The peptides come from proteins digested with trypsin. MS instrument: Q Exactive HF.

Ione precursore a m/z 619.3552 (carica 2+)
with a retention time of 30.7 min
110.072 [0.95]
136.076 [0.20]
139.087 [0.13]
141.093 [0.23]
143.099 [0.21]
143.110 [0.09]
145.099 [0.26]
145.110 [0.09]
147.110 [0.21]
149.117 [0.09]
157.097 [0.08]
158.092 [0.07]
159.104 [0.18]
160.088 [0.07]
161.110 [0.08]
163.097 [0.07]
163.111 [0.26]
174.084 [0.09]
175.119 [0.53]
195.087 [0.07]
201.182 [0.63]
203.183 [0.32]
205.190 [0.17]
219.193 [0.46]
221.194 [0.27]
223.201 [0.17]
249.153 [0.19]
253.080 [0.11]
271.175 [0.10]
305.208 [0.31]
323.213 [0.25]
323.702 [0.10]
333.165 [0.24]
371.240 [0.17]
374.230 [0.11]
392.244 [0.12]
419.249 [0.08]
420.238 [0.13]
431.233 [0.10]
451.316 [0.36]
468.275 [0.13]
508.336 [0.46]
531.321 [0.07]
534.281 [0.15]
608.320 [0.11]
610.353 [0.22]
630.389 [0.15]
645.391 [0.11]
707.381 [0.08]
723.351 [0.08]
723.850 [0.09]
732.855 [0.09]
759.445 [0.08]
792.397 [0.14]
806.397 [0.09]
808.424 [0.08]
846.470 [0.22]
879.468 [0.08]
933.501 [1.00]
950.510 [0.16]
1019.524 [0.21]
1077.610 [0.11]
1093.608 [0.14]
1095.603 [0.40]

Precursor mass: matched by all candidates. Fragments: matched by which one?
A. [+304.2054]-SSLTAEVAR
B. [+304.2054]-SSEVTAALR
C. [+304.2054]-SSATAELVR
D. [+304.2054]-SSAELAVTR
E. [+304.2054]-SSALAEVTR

Candidate B: [+304.2054]-SSEVTAALR. Matching the b and y ions to the spectrum gives 4 for A, 11 for B, 4 for C, 4 for D and 4 for E.

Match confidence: confident, 99%
Marked peaks: 158.09 = y1-NH3, 175.12 = y1, 271.18 = y2-NH3, 392.24 = b1, 531.32 = y5, 608.32 = b3, 610.35 = precursor-H2O++, 630.39 = y6, 707.38 = b4, 759.45 = y7, 808.42 = b5, 846.47 = y8, 879.47 = b6, 950.51 = b7